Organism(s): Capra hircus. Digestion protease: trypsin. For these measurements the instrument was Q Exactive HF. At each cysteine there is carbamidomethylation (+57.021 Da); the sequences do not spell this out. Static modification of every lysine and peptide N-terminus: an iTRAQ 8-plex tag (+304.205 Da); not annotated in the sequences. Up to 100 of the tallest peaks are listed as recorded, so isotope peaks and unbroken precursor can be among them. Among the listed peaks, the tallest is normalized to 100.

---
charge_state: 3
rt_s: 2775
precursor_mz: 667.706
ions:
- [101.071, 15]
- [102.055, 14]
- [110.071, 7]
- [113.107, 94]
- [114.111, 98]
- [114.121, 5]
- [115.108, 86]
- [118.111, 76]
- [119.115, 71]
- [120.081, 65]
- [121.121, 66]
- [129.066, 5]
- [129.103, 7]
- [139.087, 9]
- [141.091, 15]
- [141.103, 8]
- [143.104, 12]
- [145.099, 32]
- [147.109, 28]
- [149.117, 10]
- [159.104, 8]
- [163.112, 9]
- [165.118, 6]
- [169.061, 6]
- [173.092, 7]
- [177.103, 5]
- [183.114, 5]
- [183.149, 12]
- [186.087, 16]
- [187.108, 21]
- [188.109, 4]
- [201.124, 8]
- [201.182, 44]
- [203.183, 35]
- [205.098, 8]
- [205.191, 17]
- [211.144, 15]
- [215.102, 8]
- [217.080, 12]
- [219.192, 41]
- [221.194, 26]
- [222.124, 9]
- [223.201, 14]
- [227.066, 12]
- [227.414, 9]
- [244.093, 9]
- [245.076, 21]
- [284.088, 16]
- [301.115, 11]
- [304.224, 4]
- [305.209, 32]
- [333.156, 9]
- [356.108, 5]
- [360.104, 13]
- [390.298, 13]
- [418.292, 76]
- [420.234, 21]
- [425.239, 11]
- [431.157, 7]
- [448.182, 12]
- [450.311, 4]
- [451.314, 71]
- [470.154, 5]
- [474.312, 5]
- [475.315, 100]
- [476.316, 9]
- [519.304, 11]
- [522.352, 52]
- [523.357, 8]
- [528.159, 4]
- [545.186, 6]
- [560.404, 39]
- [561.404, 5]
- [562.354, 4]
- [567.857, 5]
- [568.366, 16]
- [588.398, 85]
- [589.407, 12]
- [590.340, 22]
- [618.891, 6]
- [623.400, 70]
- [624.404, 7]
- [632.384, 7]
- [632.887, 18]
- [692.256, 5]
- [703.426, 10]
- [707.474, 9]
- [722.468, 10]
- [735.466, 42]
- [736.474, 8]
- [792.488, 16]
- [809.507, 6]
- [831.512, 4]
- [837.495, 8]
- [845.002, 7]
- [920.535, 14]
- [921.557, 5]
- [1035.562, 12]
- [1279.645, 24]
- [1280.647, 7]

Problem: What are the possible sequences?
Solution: IGIFGQDEDVTAK
ID confidence: 0.99

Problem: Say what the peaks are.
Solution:
y1 451.314
y2 522.352
y3 623.400
y4 722.468
y5 837.495
b1 418.292
b2 475.315
b3 588.398
b4 735.466
b5 792.488
b6 920.535
b7 1035.562
b9 1279.645
a1 390.298
a3 560.404
a4 707.474
internal-TA 173.092
internal-FG-CO 177.103
internal-GQ 186.087
internal-DV-CO 187.108
internal-VT 201.124
internal-FG 205.098
internal-DV 215.102
internal-DE-CO 217.080
internal-DE-H2O 227.066
internal-QD 244.093
internal-DE 245.076
internal-FGQ 333.156
internal-DED 360.104
internal-FGQD 448.182
immonium Q 101.071
immonium E 102.055
whole tag 305.209
reporter ion 113.107
reporter ion 114.111
reporter ion 114.121
reporter ion 115.108
reporter ion 118.111
reporter ion 119.115
reporter ion 121.121
internal-DV-CO isotope 188.109
b2 isotope 476.316
y2 isotope 523.357
a3 isotope 561.404
y3 isotope 624.404
b4 isotope 736.474
b9 isotope 1280.647